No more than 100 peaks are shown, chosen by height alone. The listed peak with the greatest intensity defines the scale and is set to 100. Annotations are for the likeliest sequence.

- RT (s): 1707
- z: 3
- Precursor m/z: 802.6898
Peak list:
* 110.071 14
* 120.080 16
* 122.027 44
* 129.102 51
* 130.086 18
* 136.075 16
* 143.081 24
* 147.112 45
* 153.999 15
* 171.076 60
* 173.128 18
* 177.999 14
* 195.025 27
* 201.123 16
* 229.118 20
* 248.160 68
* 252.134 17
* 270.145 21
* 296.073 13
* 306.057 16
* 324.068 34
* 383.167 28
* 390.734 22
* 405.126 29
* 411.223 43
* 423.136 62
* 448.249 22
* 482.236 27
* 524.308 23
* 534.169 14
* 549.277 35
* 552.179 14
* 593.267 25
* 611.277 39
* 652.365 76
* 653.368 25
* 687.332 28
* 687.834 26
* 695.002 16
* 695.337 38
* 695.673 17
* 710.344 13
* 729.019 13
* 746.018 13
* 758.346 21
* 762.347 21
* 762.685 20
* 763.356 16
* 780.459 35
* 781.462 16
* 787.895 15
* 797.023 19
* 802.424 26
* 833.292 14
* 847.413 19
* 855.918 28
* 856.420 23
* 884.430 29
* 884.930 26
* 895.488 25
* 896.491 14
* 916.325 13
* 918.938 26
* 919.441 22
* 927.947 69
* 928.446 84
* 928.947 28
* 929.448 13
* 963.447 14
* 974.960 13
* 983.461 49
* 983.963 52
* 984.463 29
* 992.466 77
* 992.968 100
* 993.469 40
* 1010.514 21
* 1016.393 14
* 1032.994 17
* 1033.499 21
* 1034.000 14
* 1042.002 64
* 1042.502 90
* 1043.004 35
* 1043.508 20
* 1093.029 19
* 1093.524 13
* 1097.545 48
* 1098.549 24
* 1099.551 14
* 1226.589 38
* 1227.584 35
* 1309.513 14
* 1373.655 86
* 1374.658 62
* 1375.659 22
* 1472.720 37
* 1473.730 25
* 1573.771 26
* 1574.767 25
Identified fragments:
147.112 → y1 +K
248.160 → y2 +T
411.223 → y3 +Y
524.308 → y4 +L
652.365 → y6 +GA
780.459 → y7 +K
390.734 → y7++
895.488 → y8 +D
448.249 → y8++
1010.514 → y9 +D
1097.545 → y10 +S
549.277 → y10++
1226.589 → y11 +E
1373.655 → y12 +F
687.332 → y12++
1472.720 → y13 +V
1573.771 → y14 +T
855.918 → y15++ +H
884.430 → y16++ +G
927.947 → y17++ +S
992.466 → y18++ +E
1042.002 → y19++ +V
695.002 → y19+++
324.068 → b2 +C(+119.00)T
423.136 → b3 +V
552.179 → b4 +E
833.292 → b7 +SGH
1309.513 → b11
129.102 → y1-H2O
130.086 → y1-NH3
847.413 → y15-NH3++
918.938 → y17-H2O++
983.461 → y18-H2O++
1032.994 → y19-H2O++
306.057 → b2-H2O
405.126 → b3-H2O
534.169 → b4-H2O
916.325 → b8-H2O
195.025 → a1
296.073 → a2
173.128 → internal-TV-CO
201.123 → internal-TV
229.118 → internal-VE
383.167 → internal-SGHT
110.071 → imm. H
120.080 → imm. F
136.075 → imm. Y
653.368 → y6 iso1
687.834 → y12++ iso1
695.337 → y19+++ iso1
695.673 → y19+++ iso2
781.462 → y7 iso1
856.420 → y15++ iso1
884.930 → y16++ iso1
896.491 → y8 iso1
919.441 → y17-H2O++ iso1
928.446 → y17++ iso1
928.947 → y17++ iso2
929.448 → y17++ iso3
983.963 → y18-H2O++ iso1
984.463 → y18-H2O++ iso2
992.968 → y18++ iso1
993.469 → y18++ iso2
1033.499 → y19-H2O++ iso1
1034.000 → y19-H2O++ iso2
1042.502 → y19++ iso1
1043.004 → y19++ iso2
1043.508 → y19++ iso3
1098.549 → y10 iso1
1099.551 → y10 iso2
1227.584 → y11 iso1
1374.658 → y12 iso1
1375.659 → y12 iso2
1473.730 → y13 iso1
1574.767 → y14 iso1
Best match: C(+119.00)TVESGHTVFESDDKGALYTK
Probability correct: 90%
Alternatives: n/a
Modifications: cysteinylation on C1
Elemental formula: C101H156N26O38S2
Theoretical neutral mass: 2405.0515 Da
Intensity explained: 82%
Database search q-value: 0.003
Protein match: Cell surface protein (CUC04_06505, A0A2G9II70)
Neutral mass: 2405.048 Da
Order taken from the database: C1-T2, G16-A17

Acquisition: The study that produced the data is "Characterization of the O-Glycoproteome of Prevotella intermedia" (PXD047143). This sample is of Prevotella intermedia ATCC 25611 = DSM 20706 origin. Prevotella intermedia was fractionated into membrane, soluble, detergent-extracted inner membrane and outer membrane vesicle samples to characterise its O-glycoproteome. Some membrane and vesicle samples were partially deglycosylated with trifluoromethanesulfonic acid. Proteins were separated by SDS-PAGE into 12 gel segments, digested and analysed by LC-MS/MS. Sample conditions: strain: ATCC 25611. Peptides were generated by digestion with trypsin. MS used: Orbitrap Fusion Lumos.